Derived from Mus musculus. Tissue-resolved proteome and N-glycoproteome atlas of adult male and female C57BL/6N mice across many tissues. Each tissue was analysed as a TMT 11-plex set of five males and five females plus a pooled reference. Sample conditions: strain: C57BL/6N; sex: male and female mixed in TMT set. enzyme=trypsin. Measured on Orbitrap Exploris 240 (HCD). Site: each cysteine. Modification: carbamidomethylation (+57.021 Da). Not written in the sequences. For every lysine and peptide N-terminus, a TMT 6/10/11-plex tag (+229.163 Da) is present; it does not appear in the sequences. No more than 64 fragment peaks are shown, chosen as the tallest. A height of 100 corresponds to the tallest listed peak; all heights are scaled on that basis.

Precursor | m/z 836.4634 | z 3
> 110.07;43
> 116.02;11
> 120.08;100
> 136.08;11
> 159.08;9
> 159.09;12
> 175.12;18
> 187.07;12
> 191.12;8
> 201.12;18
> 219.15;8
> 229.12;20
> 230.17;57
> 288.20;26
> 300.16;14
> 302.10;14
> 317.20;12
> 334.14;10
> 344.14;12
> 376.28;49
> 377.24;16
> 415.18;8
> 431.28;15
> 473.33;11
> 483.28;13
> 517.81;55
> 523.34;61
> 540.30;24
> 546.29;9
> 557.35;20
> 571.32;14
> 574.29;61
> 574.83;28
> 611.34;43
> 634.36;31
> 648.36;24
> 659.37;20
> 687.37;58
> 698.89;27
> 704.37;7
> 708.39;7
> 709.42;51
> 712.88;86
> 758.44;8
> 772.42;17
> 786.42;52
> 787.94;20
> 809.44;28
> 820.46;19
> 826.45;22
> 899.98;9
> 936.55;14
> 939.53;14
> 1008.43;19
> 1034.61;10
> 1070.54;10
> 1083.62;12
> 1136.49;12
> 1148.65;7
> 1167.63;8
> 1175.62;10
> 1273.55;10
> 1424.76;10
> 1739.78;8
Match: GKFQDNFEFVQWFK (0.99)
Modifications: only the fixed ones
Theoretical neutral mass: 2506.3618 Da
Bond coverage: 8 of 13
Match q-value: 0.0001
Taxon: Mus musculus
Matched peaks:
120.08,F immonium
159.09,W immonium
230.17,intact tag
376.28,y1
517.81,b5++
523.34,y2
574.83,b6++
648.36,b7++
704.37,b8-NH3++
709.42,y3
712.88,b8++
786.42,b9++
820.46,y4-NH3
899.98,b11++
936.55,y5
1034.61,b5
1083.62,y6
1148.65,b6
1424.76,b8